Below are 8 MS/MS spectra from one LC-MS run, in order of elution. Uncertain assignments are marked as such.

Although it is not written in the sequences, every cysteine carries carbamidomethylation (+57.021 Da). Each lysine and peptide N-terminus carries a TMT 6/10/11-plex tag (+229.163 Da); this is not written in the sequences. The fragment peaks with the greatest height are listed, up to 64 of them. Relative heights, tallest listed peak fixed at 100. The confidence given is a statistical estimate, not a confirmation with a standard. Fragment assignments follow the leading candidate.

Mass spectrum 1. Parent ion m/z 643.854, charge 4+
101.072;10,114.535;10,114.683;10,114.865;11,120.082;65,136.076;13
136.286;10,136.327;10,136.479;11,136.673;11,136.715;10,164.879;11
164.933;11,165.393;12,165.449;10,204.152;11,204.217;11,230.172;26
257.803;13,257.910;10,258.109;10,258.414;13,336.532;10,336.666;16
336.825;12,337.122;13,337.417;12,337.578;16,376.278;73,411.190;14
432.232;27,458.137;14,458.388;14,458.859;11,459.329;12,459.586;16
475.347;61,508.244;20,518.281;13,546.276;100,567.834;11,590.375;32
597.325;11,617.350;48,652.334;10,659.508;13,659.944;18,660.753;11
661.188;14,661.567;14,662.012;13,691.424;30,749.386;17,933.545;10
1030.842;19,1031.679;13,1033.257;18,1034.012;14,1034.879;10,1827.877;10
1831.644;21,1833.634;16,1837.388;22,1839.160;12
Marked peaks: imm(Q) 101.072, imm(F) 120.082, intact tag 230.172, y1+ 376.278, internal PPTD 411.190, b2+ 432.232, y2+ 475.347, internal PPPTD 508.244, a3+ 518.281, b3+ 546.276, y3+ 590.375, internal PPTDLQ 652.334, y4+ 691.424, y6+ 933.545
Interpretation: SDNVPPPTDLQFVELTDVK
Probability correct: 0.90
Elemental formula: C110[13C]8H188N24[15N]2O37; Monoisotopic mass: 2571.3838 Da

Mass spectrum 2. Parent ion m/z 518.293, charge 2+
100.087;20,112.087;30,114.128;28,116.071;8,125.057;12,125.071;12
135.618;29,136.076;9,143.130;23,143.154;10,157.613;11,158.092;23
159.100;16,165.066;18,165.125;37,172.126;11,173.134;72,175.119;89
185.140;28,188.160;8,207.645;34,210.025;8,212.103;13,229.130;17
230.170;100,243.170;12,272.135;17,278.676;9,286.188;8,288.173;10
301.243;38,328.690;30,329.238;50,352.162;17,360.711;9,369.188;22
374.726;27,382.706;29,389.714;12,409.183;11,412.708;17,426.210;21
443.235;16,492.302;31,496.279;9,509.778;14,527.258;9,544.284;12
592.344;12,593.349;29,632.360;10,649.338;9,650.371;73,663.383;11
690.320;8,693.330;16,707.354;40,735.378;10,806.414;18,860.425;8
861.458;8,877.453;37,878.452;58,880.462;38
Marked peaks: imm(R-NH3) 112.087, imm(Y) 136.076, y1-NH3+ 158.092, y1+ 175.119, intact tag 230.170, y2-NH3+ 272.135, a1+ 301.243, b1+ 329.238, y3-NH3+ 369.188, y4-NH3+ 426.210, y4+ 443.235, b2+ 492.302, p-NH3++ 509.778, y5-NH3+ 527.258, y5+ 544.284, b3+ 593.349, b4-H2O+ 632.360, b4+ 650.371, y6-NH3+ 690.320, y6+ 707.354, b6+ 861.458
Interpretation: VYTGPNR
Probability correct: 0.95
Elemental formula: C43[13C]4H75N12[15N]O13; Monoisotopic mass: 1034.5712 Da

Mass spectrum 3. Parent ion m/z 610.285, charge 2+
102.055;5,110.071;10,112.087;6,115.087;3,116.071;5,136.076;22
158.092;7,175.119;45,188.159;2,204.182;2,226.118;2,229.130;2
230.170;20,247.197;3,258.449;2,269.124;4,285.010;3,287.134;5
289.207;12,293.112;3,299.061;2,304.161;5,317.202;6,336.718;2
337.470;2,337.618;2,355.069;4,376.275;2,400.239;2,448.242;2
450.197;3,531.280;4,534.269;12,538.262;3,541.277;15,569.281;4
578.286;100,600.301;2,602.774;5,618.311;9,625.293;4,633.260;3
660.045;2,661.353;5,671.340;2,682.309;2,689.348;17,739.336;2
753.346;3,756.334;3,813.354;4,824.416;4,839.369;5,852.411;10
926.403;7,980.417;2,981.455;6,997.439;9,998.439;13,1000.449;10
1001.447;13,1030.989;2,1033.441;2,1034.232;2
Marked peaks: imm(E) 102.055, imm(R-NH3) 112.087, imm(Y) 136.076, y1-NH3+ 158.092, y1+ 175.119, intact tag 230.170, y2-NH3+ 287.134, a1+ 289.207, y2+ 304.161, b1+ 317.202, b2+ 448.242, y3-NH3+ 450.197, b3-CH4SO+ 531.280, y4+ 538.262, p-CH4SO++ 578.286, b4-CH4SO+ 618.311, y5+ 625.293, b4+ 682.309, b5-CH4SO+ 689.348, b5+ 753.346, y7-CH4SO+ 839.369, b6-CH4SO+ 852.411, b7-CH4SO+ 981.455
Interpretation: SMM(ox)SAYER
Probability correct: 0.55
Also possible: SM(ox)MSAYER - 0.45
Too few site-determining ions to place the modification firmly.

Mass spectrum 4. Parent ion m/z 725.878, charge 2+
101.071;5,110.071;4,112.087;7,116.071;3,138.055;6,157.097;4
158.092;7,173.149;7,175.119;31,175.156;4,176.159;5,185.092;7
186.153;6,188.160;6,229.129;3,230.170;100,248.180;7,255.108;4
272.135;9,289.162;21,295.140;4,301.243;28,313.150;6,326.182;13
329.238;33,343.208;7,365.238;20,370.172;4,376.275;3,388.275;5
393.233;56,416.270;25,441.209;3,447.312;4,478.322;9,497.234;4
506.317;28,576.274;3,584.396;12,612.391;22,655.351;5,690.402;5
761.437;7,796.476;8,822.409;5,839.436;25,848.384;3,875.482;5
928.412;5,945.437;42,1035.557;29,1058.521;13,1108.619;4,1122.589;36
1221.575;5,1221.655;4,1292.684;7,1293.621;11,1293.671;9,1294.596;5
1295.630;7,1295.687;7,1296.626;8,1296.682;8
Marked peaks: imm(R-NH3) 112.087, y1-NH3+ 158.092, y1+ 175.119, intact tag 230.170, y2-NH3+ 272.135, y2+ 289.162, a1+ 365.238, internal PSAN 370.172, b1+ 393.233, internal PSANA 441.209, a2+ 478.322, b2+ 506.317, y5+ 576.274, b4+ 690.402, b5+ 761.437, y8+ 848.384, b6+ 875.482, y9-NH3+ 928.412, y9+ 945.437, y10+ 1058.521
Interpretation: YLPSANASENR
Probability correct: 0.99
Elemental formula: C59[13C]4H100N17[15N]O21; Monoisotopic mass: 1449.7415 Da

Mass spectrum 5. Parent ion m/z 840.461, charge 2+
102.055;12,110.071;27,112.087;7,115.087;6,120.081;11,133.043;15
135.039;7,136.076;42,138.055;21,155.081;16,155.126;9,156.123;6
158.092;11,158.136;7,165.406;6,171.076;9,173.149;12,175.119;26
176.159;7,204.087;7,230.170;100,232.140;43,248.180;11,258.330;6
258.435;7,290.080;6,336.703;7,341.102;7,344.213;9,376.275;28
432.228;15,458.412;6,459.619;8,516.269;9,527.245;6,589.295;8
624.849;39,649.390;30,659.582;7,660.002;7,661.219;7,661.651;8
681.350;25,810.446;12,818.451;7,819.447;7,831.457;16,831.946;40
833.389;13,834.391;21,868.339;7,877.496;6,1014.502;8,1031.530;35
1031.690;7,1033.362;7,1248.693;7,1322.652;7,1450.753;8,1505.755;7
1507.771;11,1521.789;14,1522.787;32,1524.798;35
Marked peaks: imm(R-NH3) 112.087, imm(C(cam)) 133.043, intact tag 230.170, y1+ 376.275, b2+ 432.228, b7++ 516.269, y8++ 624.849, y3+ 649.390, p-H2O++ 831.457, p-NH3++ 831.946, y5+ 877.496, b7-NH3+ 1014.502, b7+ 1031.530, y8+ 1248.693
Interpretation: SDTNRLDCLK
Probability correct: 0.90
Elemental formula: C64[13C]8H124N18[15N]2O23S; Monoisotopic mass: 1678.9078 Da

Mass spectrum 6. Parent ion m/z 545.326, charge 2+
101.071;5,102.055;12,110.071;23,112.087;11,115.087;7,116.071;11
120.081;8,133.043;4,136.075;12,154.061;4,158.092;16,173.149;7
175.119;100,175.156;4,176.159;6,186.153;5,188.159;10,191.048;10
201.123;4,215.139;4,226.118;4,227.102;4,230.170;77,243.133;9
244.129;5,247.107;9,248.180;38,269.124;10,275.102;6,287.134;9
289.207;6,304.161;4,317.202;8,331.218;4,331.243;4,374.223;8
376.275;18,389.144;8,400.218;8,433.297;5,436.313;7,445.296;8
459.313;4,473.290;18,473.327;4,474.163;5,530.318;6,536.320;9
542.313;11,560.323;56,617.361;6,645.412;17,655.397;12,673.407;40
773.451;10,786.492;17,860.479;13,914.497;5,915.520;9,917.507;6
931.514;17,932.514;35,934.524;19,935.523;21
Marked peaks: imm(E) 102.055, imm(R-NH3) 112.087, y1-NH3+ 158.092, y1+ 175.119, internal SI 201.123, internal LE-CO 215.139, internal GVS-H2O 226.118, intact tag 230.170, internal LE 243.133, internal GVS 244.129, y2-NH3+ 287.134, a1+ 289.207, y2+ 304.161, b1+ 317.202, b2+ 374.223, y3-NH3+ 400.218, a3+ 445.296, b3+ 473.290, p-H2O++ 536.320, b4-H2O+ 542.313, b4+ 560.323, y5+ 617.361, a5+ 645.412, b5-H2O+ 655.397, b5+ 673.407, y7+ 773.451, b6+ 786.492
Interpretation: SGVSILER
Probability correct: 0.99
Elemental formula: C44[13C]4H85N12[15N]O15; Monoisotopic mass: 1088.6393 Da

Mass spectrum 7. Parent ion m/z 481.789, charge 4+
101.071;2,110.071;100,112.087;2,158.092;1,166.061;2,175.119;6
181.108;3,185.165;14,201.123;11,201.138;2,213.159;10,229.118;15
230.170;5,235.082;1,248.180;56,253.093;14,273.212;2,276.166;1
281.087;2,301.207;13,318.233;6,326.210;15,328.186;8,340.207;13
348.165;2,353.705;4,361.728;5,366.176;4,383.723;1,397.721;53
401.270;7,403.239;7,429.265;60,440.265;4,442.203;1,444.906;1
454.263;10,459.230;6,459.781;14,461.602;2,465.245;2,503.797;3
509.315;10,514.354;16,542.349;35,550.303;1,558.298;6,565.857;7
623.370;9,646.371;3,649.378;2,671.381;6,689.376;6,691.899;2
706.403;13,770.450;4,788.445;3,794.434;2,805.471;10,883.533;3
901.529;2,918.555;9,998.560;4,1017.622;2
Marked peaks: imm(R-NH3) 112.087, intact tag 230.170, y3++ 340.207, y5++ 454.263, b4++ 459.781, y6++ 503.797, b5++ 509.315, b7++ 623.370, b4-NH3+ 901.529, b4+ 918.555, b5+ 1017.622
Interpretation: MAKEVEVRM(ox)K
Probability correct: 0.90
Elemental formula: C75[13C]12H153N18[15N]3O22S2; Monoisotopic mass: 1923.1254 Da

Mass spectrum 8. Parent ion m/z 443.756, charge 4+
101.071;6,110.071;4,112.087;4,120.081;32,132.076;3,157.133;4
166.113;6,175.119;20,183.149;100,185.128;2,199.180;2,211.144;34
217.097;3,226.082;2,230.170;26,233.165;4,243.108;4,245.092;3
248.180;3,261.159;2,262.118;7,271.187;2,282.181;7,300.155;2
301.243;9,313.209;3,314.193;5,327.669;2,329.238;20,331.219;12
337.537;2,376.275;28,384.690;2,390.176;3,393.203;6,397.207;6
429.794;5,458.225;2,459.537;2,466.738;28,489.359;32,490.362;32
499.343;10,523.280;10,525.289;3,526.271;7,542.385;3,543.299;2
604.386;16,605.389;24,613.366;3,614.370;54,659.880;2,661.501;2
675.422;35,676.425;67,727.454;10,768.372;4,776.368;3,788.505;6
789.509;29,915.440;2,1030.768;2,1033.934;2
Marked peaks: imm(Q) 101.071, imm(R-NH3) 112.087, imm(F) 120.081, y2++ 166.113, y1+ 175.119, intact tag 230.170, a1+ 301.243, y2-H2O+ 313.209, y2-NH3+ 314.193, y5-NH3++ 327.669, b1+ 329.238, y2+ 331.219, y6-NH3++ 384.690, internal FNQ 390.176, y6++ 393.203, y7-NH3++ 458.225, y7++ 466.738, b3+ 499.343, y8++ 523.280, y4-H2O+ 525.289, y4-NH3+ 526.271, y4+ 543.299, b4+ 614.370, b5+ 727.454, y6-NH3+ 768.372, y7-NH3+ 915.440
Interpretation: VLGDLIFNQPDRR
Probability correct: 0.99
Elemental formula: C76[13C]4H131N22[15N]O22; Monoisotopic mass: 1770.9944 Da

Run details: Derived from Mus musculus. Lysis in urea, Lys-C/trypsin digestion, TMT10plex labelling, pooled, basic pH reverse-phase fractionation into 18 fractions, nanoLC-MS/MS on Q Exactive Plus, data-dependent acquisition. Conditions of this sample: material: primary lung fibroblasts; tmt channels: control, hypoosmotic, hyperosmotic, low temperature, high temperature (duplicates) mixed in one run. For digestion, trypsin was used. Fragmentation mode: HCD.